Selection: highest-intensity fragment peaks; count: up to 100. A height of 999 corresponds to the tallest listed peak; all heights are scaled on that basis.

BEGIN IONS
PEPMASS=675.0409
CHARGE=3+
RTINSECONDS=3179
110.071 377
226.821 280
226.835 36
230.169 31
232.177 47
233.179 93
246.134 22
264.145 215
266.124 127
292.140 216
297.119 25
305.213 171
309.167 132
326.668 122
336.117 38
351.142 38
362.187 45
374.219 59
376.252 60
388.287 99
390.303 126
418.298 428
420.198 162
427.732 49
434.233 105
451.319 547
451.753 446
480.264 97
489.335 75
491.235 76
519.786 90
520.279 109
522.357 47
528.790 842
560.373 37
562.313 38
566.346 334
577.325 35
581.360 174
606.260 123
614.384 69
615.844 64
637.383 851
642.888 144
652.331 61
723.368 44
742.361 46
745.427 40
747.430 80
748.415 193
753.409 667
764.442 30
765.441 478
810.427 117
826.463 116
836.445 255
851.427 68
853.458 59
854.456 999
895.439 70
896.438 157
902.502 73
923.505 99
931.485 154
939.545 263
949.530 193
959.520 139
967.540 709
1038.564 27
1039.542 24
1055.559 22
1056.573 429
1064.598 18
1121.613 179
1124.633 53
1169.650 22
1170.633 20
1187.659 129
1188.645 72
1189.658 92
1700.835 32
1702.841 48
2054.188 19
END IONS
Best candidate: (+304.21)-IYGDTIPGHQADK(+304.21)
P(correct): 99%
Modified residues: a TMTpro tag on the N-terminus and a TMTpro tag on K13
Elemental formula: C78[13C]14H145N19[15N]4O27
Calculated mass: 2022.1031 Da
Error: -1.1 ppm
Share of listed intensity explained: 75%
Cleavages seen: 11 of 12
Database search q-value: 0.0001
Neutral mass: 2022.101 Da
Order not fixed by the main ion series: G3-D4
What each peak is: 451.319 [y(1)]; 566.346 [y(2)]; 637.383 [y(3)]; 765.441 [y(4)]; 902.502 [y(5)]; 451.753 [y(5)^2+]; 959.520 [y(6)]; 480.264 [y(6)^2+]; 1056.573 [y(7)]; 528.790 [y(7)^2+]; 1169.650 [y(8)]; 418.298 [b(1)]; 581.360 [b(2)]; 753.409 [b(4)]; 854.456 [b(5)]; 967.540 [b(6)]; 1064.598 [b(7)]; 1121.613 [b(8)]; 747.430 [y(4)-H2O]; 748.415 [y(4)-NH3]; 374.219 [y(4)-H2O^2+]; 1038.564 [y(7)-H2O]; 1039.542 [y(7)-NH3]; 519.786 [y(7)-H2O^2+]; 520.279 [y(7)-NH3^2+]; 836.445 [b(5)-H2O]; 949.530 [b(6)-H2O]; 390.303 [a(1)]; 826.463 [a(5)]; 939.545 [a(6)]; 266.124 [internal-HQ]; 292.140 [internal-PGH]; 336.117 [internal-YGD]; 420.198 [internal-PGHQ]; 491.235 [internal-PGHQA]; 606.260 [internal-PGHQAD]; 110.071 [Imm-H]; 305.213 [tag ion]

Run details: Proteins were cut into peptides with trypsin. The instrument was Orbitrap Fusion Lumos.